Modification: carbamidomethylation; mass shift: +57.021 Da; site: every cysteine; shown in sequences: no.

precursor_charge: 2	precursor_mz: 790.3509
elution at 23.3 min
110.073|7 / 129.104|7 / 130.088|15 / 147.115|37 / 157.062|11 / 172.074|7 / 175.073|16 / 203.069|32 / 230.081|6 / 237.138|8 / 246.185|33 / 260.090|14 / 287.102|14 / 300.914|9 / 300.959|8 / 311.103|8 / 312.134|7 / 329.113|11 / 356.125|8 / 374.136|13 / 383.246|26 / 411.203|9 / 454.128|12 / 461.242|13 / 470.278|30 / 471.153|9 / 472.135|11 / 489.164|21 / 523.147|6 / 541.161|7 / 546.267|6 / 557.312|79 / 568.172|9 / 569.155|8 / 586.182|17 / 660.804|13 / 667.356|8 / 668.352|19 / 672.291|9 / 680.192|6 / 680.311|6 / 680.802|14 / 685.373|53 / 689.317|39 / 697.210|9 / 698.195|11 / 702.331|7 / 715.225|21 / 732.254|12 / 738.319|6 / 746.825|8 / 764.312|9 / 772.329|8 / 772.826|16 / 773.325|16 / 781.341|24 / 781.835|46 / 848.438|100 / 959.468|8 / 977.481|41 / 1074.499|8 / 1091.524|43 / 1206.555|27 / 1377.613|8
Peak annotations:
mz,ion
147.115,y1
246.185,y2
383.246,y3
470.278,y4
557.312,y5
685.373,y6
848.438,y7
977.481,y8
1091.524,y9
546.267,y9 2+
1206.555,y10
660.804,y11 2+
1377.613,y12
689.317,y12 2+
746.825,y13 2+
203.069,b2
260.090,b3
374.136,b4
489.164,b5
732.254,b7
129.104,y1-H2O
130.088,y1-NH3
667.356,y6-H2O
668.352,y6-NH3
959.468,y8-H2O
1074.499,y9-NH3
680.311,y12-H2O 2+
680.802,y12-NH3 2+
738.319,y13-NH3 2+
356.125,b4-H2O
471.153,b5-H2O
472.135,b5-NH3
586.182,b6-NH3
715.225,b7-NH3
175.073,a2
781.341,precursor-H2O 2+
781.835,precursor-NH3 2+
172.074,GN internal
230.081,ND internal
237.138,HV internal
287.102,DGN internal
312.134,SSH internal
411.203,SSHV internal
110.073,imm(H)
Likeliest peptide: SDGNDNEYQSSHVK - high
Modifications: none
Molecular formula: C63H94N20O28
Monoisotopic mass: 1578.6546 Da
Precursor mass error: +20.6 ppm
Explained intensity: 83%
Protein: YopX protein domain-containing protein (RAK27_17645, A0AAW9KEC1)
Taxon: Carnobacterium maltaromaticum
Measured neutral mass: 1578.687 Da

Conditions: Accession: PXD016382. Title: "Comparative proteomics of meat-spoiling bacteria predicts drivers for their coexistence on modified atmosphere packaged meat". Sample conditions: material: bacterial cells; medium: meat simulation medium; time: exponential growth phase. The proteins were cleaved with trypsin. Instrument: Q Exactive HF-X; fragmentation: HCD.